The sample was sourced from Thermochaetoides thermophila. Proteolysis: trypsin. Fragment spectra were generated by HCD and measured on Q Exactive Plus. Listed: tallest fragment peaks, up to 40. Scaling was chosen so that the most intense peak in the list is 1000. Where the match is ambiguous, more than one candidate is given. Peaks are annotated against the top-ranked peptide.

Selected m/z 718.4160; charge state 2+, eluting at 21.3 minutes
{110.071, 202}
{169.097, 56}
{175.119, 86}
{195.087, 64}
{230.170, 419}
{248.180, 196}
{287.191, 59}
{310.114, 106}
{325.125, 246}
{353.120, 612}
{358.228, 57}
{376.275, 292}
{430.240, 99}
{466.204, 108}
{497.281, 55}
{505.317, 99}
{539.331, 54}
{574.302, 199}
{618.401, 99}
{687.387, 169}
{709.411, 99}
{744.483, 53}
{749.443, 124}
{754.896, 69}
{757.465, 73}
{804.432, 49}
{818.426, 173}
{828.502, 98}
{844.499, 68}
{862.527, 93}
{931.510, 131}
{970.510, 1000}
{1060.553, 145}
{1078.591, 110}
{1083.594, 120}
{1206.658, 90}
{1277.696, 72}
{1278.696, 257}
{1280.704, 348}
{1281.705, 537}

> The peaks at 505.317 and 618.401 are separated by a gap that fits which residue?
Gap of 113.084 observed, consistent with residue mass 113.084 for leucine or isoleucine (L/I).

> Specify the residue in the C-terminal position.
K, that is, lysine.

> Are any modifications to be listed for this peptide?
Affirmative: a TMT 6/10/11-plex tag on the N-terminus and a TMT 6/10/11-plex tag on K9.

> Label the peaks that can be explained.
230.17,tag ion
287.19,b1
358.23,b2
376.28,y1
505.32,y2
574.30,b4
618.40,y3
687.39,b5
709.41,p-H2O^2
749.44,y4
818.43,b6
862.53,y5
931.51,b7
1060.55,b8
1078.59,y7

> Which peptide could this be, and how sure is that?
#1 (tmt)-GASEIMLEK(tmt)	99%

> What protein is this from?
Calcium-transporting ATPase (CTHT_0042900, G0SAN4, Chaetomium thermophilum), residues 721 to 729.

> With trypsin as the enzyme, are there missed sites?
Missed cleavages: none.

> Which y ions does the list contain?
y1, y2, y3, y4, y5 and y7.

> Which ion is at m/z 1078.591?
m/z 1078.591 is identified as y7, representing the last 7 residues (SEIMLEK), charge 1+.